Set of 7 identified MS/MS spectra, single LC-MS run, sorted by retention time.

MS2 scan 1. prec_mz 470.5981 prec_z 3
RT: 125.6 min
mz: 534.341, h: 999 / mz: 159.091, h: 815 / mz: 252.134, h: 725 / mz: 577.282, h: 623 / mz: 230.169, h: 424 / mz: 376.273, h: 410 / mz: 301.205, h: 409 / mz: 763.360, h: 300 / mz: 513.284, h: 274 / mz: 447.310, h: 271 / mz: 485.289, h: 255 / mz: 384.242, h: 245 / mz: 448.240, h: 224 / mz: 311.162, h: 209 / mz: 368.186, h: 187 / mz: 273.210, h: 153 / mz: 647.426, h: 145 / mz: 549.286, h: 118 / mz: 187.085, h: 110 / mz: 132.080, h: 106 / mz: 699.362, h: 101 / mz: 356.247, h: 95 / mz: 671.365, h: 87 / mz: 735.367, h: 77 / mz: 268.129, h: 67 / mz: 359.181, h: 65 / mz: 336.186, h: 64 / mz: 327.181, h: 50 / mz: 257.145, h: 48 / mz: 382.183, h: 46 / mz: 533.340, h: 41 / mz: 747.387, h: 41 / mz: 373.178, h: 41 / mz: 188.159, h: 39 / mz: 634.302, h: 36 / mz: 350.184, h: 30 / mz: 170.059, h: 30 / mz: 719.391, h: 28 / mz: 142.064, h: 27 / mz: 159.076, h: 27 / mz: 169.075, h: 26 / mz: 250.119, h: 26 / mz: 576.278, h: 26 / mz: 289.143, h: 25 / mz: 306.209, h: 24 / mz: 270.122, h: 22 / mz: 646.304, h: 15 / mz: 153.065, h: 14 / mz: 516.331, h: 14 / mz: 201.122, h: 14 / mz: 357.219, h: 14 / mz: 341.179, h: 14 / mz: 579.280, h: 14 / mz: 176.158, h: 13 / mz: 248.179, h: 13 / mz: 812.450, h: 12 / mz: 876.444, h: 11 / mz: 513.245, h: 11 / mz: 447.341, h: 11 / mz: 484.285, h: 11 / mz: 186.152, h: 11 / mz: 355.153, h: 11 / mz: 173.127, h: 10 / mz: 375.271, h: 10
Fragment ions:
y1	376.273
y2	447.310
y3	534.341
y4	647.426
b1	301.205
b2	448.240
b3	577.282
b4	763.360
b5	876.444
y3-H2O	516.331
b2-CH4SO	384.242
b3-CH4SO	513.284
b4-CH4SO	699.362
b5-CH4SO	812.450
a1	273.210
a3	549.286
a4	735.367
int. SA	159.076
int. IS-CO	173.127
int. IS	201.122
immonium W	159.091
cleaved tag	230.169
Plausible peptides: {"[+229.1629]-AM[+15.9949]EWISAK[+229.1629]": 0.99}
PTMs: a TMT 6/10/11-plex tag on the N-terminus, oxidation on M2 and a TMT 6/10/11-plex tag on K8; Monoisotopic mass: 1408.7790 Da; Precursor mass error: -4.6 ppm; Order not fixed by the main ion series: none

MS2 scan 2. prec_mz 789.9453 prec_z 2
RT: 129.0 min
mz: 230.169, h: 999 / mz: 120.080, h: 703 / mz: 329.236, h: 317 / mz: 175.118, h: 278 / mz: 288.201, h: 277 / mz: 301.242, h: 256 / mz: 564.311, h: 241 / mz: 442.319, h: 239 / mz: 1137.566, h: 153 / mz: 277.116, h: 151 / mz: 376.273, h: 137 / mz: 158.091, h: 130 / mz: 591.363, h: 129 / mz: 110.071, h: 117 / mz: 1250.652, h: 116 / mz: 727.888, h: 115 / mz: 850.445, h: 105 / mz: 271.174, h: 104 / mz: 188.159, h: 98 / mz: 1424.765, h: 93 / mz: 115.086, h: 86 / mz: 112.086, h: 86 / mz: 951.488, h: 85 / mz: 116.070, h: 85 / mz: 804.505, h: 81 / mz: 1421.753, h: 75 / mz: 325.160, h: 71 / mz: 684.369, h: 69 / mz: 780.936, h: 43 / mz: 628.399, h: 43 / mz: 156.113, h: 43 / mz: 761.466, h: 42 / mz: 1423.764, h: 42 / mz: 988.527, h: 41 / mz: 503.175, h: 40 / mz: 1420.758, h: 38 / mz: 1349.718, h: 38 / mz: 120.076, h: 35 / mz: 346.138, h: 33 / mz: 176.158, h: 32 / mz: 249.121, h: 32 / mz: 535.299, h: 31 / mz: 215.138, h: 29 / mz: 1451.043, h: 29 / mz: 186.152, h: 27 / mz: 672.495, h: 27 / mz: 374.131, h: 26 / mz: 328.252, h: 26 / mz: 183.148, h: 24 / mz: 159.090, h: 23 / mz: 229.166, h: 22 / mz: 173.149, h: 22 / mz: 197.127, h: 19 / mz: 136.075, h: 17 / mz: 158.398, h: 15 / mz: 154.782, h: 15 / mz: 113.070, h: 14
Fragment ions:
y1	376.273
y3	591.363
y6	850.445
y7	951.488
y8	1137.566
y9	1250.652
b1	329.236
b2	442.319
b3	628.399
b7	988.527
a1	301.242
prec-H2O^2	780.936
immonium W	159.090
cleaved tag	230.169
Plausible peptides: {"[+229.1629]-VIWTGSDSQK[+229.1629]": 0.99}
PTMs: a TMT 6/10/11-plex tag on the N-terminus and a TMT 6/10/11-plex tag on K10; Monoisotopic mass: 1577.8819 Da; Precursor mass error: -3.7 ppm; Order not fixed by the main ion series: G5-D7, S8-Q9

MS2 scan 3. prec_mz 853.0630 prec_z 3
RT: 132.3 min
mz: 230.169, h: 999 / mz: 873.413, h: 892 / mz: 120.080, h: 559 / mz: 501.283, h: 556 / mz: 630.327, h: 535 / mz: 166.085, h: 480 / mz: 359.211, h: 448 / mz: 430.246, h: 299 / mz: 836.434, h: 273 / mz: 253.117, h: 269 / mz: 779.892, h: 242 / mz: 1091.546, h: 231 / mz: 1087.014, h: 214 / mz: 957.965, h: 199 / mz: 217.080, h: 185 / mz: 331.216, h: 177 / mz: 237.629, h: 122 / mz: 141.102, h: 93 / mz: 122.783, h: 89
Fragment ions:
y1	166.085
y2	253.117
b1	359.211
b2	430.246
b3	501.283
b4	630.327
b6	873.413
b13^2	957.965
a1	331.216
int. ES	217.080
immonium F	120.080
cleaved tag	230.169
Plausible peptides: {"[+229.1629]-EAAEQDPDK[+229.1629]DIDESESSSF": 0.90}
PTMs: a TMT 6/10/11-plex tag on the N-terminus and a TMT 6/10/11-plex tag on K9; Monoisotopic mass: 2556.1757 Da; Precursor mass error: -3.3 ppm; Order not fixed by the main ion series: Q5-D6, P7-E13, S14-S17

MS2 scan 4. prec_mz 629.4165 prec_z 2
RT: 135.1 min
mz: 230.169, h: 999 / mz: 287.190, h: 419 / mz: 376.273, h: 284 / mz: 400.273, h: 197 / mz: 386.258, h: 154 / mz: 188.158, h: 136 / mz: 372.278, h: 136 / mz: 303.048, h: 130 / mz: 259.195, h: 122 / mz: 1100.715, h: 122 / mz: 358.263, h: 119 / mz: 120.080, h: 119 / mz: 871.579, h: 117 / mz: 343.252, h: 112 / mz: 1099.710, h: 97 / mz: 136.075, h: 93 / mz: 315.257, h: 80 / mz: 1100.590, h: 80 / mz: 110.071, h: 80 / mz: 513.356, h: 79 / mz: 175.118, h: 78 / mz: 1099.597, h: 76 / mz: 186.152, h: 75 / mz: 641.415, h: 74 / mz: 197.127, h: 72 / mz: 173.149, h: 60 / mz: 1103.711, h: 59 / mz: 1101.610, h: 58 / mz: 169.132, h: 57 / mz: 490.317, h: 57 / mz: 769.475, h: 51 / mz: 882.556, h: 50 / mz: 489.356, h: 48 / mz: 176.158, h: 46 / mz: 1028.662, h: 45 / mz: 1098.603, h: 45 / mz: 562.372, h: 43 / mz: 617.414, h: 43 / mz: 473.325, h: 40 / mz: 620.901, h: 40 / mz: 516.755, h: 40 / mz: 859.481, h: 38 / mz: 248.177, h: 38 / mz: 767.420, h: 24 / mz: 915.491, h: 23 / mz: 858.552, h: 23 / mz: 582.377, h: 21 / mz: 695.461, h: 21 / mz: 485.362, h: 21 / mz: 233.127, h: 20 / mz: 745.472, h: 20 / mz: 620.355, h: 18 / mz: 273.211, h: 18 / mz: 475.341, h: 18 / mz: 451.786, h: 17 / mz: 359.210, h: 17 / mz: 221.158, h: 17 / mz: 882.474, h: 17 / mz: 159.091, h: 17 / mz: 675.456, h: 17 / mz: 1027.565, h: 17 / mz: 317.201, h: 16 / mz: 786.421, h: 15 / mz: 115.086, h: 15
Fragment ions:
y1	376.273
y2	489.356
y3	617.414
y4	745.472
y5	858.552
b1	287.190
b2	400.273
b3	513.356
b4	641.415
b5	769.475
b6	882.556
y1-H2O	358.263
a1	259.195
a2	372.278
a3	485.362
prec-NH3^2	620.901
cleaved tag	230.169
Plausible peptides: {"[+229.1629]-GLLQQIK[+229.1629]": 0.99}
PTMs: a TMT 6/10/11-plex tag on the N-terminus and a TMT 6/10/11-plex tag on K7; Monoisotopic mass: 1256.8222 Da; Precursor mass error: -3.0 ppm; Order not fixed by the main ion series: none

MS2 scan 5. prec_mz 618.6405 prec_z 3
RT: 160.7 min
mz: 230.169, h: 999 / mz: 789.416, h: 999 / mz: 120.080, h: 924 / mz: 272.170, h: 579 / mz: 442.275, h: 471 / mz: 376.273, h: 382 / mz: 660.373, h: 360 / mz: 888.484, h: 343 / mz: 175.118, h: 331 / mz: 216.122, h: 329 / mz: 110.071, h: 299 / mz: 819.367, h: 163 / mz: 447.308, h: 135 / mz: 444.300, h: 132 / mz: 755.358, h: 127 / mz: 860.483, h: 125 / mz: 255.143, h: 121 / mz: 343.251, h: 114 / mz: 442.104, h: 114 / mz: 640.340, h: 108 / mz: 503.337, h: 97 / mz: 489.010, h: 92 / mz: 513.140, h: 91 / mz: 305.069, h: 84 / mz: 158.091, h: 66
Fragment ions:
y1	175.118
y2	272.170
y4	442.275
y7	819.367
b1	343.251
b2	444.300
b4	660.373
b5	789.416
b6	888.484
y1-NH3	158.091
y2-NH3	255.143
y6-CH4SO	640.340
a3	503.337
a6	860.483
immonium F	120.080
cleaved tag	230.169
Plausible peptides: {"[+229.1629]-LTSEEVFDM[+15.9949]DGIPR": 0.99}
PTMs: a TMT 6/10/11-plex tag on the N-terminus and oxidation on M9; Monoisotopic mass: 1852.9080 Da; Precursor mass error: -4.5 ppm; Order not fixed by the main ion series: S3-E4, D8-D10, G11-I12

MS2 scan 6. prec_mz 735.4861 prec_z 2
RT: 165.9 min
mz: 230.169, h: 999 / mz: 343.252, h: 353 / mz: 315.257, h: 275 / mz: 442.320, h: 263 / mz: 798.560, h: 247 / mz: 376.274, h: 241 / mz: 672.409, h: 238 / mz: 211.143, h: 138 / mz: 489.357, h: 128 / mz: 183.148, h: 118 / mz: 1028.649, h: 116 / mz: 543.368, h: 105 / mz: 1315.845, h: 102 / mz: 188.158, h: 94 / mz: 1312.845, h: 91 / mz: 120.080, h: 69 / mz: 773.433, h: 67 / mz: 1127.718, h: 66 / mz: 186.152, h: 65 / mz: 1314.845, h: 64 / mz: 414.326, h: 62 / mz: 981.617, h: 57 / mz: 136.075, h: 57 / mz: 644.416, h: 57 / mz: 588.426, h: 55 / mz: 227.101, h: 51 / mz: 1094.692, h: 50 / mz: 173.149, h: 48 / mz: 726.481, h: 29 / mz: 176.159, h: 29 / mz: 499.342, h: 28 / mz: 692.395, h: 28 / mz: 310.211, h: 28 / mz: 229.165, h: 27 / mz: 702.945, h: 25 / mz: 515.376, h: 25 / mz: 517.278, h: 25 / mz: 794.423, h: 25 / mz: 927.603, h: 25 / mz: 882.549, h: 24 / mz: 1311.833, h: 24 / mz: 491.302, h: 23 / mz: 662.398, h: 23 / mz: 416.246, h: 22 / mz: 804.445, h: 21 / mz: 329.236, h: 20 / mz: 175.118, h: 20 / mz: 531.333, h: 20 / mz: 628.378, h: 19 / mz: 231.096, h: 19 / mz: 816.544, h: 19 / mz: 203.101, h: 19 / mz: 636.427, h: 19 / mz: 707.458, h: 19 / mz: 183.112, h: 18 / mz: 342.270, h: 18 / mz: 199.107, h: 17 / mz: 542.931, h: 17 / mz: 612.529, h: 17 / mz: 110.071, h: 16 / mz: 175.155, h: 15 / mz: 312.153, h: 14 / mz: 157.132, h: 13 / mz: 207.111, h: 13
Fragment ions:
y1	376.274
y2	489.357
y3	588.426
y5	798.560
y6	927.603
y7	1028.649
y8	1127.718
b1	343.252
b2	442.320
b3	543.368
b4	672.409
b6	882.549
b7	981.617
b8	1094.692
a1	315.257
a2	414.326
a3	515.376
a4	644.416
prec-H2O^2	726.481
int. PL-CO	183.148
int. EP-CO	199.107
int. TE-CO	203.101
int. PL	211.143
int. EP	227.101
int. TE	231.096
int. PLV	310.211
cleaved tag	230.169
Plausible peptides: {"[+229.1629]-LVTEPLVLK[+229.1629]": 0.99}
PTMs: a TMT 6/10/11-plex tag on the N-terminus and a TMT 6/10/11-plex tag on K9; Monoisotopic mass: 1468.9634 Da; Precursor mass error: -3.9 ppm; Order not fixed by the main ion series: P5-L6

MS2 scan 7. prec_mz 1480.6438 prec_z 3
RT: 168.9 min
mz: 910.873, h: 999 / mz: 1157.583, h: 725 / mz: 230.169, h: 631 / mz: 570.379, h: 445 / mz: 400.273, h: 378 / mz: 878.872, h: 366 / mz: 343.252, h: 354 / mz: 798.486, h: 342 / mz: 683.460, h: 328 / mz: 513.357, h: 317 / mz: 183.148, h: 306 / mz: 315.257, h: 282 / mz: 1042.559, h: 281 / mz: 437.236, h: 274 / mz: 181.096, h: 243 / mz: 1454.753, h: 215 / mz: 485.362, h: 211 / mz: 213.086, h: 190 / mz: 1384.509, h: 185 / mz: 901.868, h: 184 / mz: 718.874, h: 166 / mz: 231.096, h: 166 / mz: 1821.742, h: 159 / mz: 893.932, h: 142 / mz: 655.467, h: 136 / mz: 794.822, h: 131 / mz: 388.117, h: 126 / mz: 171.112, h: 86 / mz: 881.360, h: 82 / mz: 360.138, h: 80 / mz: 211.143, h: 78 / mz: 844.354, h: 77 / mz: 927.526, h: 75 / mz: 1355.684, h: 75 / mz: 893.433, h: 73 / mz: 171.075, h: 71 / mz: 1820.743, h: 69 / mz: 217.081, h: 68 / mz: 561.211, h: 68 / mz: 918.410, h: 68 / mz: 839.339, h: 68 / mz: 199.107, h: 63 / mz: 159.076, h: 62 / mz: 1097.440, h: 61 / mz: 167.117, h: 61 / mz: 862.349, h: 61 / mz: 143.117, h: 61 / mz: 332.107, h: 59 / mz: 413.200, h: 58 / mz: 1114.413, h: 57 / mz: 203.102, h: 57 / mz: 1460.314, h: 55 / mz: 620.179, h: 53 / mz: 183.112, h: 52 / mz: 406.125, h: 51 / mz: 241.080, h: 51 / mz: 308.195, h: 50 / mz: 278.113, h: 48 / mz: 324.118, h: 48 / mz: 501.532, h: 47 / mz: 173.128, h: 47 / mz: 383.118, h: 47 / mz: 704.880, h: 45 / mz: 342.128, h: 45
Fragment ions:
y7	881.360
y9	1097.440
y12	1384.509
y15^2	862.349
y16	1820.743
y16^2	910.873
y33^2	1821.742
b1	343.252
b2	400.273
b3	513.357
b4	570.379
b5	683.460
b6	798.486
b7	927.526
b8	1042.559
b9	1157.583
b11	1355.684
b12	1454.753
y8-CH4SO	918.410
y16-CH4SO^2	878.872
y16-H2O^2	901.868
a1	315.257
a3	485.362
a5	655.467
int. GL-CO	143.117
int. SA	159.076
int. GL	171.112
int. PT-H2O	181.096
int. PL-CO	183.148
int. PT	199.107
int. TE-CO	203.102
int. PL	211.143
int. DP	213.086
int. DT	217.081
int. TE	231.096
int. PPL	308.195
int. DDT	332.107
int. TEE-H2O	342.128
int. TEE	360.138
int. EEM[+15.9949]-H2O	388.117
int. EEM[+15.9949]	406.125
int. DPTV	413.200
int. PPLE	437.236
cleaved tag	230.169
Plausible peptides: {"[+229.1629]-LGLGIDEDDPTVDDTSAAVTEEM[+15.9949]PPLEGDDDTSRM[+15.9949]EEVD": 0.90}
PTMs: a TMT 6/10/11-plex tag on the N-terminus, oxidation on M23 and oxidation on M35; Monoisotopic mass: 4438.9366 Da; Precursor mass error: -6.1 ppm; Order not fixed by the main ion series: P10-T11, D13-M23, P25-E27, G28-D30, D31-T32, S33-D39

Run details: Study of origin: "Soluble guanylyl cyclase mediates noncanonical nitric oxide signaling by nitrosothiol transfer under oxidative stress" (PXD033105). Species listed for the study: Mus musculus and Rattus norvegicus. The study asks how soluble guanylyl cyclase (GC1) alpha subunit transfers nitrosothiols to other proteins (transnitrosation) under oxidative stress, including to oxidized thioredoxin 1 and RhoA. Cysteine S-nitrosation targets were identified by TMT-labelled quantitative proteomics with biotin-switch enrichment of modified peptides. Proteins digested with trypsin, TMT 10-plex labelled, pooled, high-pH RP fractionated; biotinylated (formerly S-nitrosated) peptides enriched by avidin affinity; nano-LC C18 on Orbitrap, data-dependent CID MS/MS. Proteins were digested with trypsin. The measurements were made on Q Exactive HF.